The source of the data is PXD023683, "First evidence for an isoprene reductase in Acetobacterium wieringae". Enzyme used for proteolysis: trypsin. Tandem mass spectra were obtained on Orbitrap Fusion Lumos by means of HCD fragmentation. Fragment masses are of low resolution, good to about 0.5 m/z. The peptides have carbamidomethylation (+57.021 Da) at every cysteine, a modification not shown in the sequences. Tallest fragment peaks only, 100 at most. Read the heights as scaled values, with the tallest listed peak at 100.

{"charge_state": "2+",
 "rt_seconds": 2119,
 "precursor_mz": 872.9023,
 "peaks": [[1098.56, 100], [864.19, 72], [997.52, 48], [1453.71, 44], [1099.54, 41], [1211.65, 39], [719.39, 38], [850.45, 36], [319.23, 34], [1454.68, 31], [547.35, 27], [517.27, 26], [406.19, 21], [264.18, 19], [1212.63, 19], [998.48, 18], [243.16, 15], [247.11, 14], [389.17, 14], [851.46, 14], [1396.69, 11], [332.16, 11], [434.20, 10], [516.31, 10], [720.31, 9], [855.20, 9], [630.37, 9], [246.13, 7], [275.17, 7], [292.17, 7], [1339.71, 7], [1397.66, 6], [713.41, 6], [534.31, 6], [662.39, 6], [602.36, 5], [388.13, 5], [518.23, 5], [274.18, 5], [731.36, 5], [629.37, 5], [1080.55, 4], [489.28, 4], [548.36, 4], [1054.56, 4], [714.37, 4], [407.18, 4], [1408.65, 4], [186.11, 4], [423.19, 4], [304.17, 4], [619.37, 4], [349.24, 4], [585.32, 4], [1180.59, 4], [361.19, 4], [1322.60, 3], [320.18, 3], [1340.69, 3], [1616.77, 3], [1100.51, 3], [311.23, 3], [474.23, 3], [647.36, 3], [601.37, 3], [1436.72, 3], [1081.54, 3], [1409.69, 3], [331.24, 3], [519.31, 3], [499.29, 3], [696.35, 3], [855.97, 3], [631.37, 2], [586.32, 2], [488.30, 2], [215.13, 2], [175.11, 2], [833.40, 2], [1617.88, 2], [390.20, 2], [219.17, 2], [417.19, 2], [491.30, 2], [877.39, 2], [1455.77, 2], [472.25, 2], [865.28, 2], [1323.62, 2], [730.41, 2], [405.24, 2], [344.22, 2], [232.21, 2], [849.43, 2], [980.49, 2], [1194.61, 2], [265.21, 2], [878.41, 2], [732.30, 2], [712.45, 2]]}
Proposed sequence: QYGGQITFMGDIDSGR
Reliability: high
Calculated monoisotopic mass: 1743.7886 Da | Error: +0.8 ppm | Bonds covered: 15 of 15 | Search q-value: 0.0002 | Neutral mass: 1743.790 Da
Annotated peaks:
y10: 1098.56
precursor-H2O++: 864.19
y9: 997.52
y14: 1453.71
y10 isotope: 1099.54
y11: 1211.65
y7: 719.39
y8: 850.45
y3: 319.23
y14 isotope: 1454.68
y5: 547.35
b5-NH3: 517.27
b4: 406.19
a2: 264.18
y11 isotope: 1212.63
y9 isotope: 998.48
b4-NH3: 389.17
y8 isotope: 851.46
y13: 1396.69
b3-NH3: 332.16
y4: 434.20
b5-H2O: 516.31
y7 isotope: 720.31
b6-NH3: 630.37
b2-NH3: 275.17
b2: 292.17
y12: 1339.71
y13 isotope: 1397.66
b5: 534.31
y6: 662.39
b4-H2O: 388.13
b5-NH3 isotope: 518.23
b2-H2O: 274.18
b7-NH3: 731.36
b6-H2O: 629.37
y10-H2O: 1080.55
y5 isotope: 548.36
b4 isotope: 407.18
b13-H2O: 1408.65
a6: 619.37
b3: 349.24
b11-H2O: 1180.59
y12-NH3: 1322.60
y12 isotope: 1340.69
y15: 1616.77
b6: 647.36
y14-NH3: 1436.72
b3-H2O: 331.24
y9++: 499.29
b6-NH3 isotope: 631.37
y2-NH3: 215.13
y1: 175.11
y8-NH3: 833.40
y15 isotope: 1617.88
b4-NH3 isotope: 390.20
b8-H2O: 877.39
y12-NH3 isotope: 1323.62
b7-H2O: 730.41
y2: 232.21
y9-NH3: 980.49
y11-NH3: 1194.61
b7-NH3 isotope: 732.30